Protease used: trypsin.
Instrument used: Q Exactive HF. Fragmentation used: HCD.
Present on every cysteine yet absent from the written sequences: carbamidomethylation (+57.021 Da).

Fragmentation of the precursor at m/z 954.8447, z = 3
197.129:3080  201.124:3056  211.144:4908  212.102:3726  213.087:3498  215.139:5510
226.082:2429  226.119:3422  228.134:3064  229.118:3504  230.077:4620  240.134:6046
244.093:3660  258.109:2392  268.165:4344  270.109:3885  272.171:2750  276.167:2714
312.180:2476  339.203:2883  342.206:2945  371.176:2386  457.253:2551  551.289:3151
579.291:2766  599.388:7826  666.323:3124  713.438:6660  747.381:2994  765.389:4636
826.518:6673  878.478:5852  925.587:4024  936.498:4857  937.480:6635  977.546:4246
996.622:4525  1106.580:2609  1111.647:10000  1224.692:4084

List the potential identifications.
AIEAGHSVLVENMGETIDAVLNPIITR (99%)

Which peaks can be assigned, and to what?
y10 at 1111.647; y5 at 599.388; y7 at 826.518; y6 at 713.438; b9 at 878.478; int(TI) at 215.139; int(PI) at 211.144; b8 at 765.389; y9 at 996.622; b10 at 977.546; y8 at 925.587; int(NP) at 212.102; int(EN) at 244.093; int(VE) at 229.118; b7 at 666.323; int(TI-H2O) at 197.129; int(LN) at 228.134; int(VE-CO) at 201.124; b8-H2O at 747.381; int(LVE) at 342.206; b6 at 579.291; y2 at 276.167; b11 at 1106.580; int(EN-H2O) at 226.082; int(EAG) at 258.109

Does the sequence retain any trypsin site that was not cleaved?
No missed cleavages.

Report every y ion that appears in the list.
y2, y5, y6, y7, y8, y9 and y10.

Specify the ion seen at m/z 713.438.
m/z 713.438 is due to y6, that is, the last 6 residues (NPIITR), charge 1+.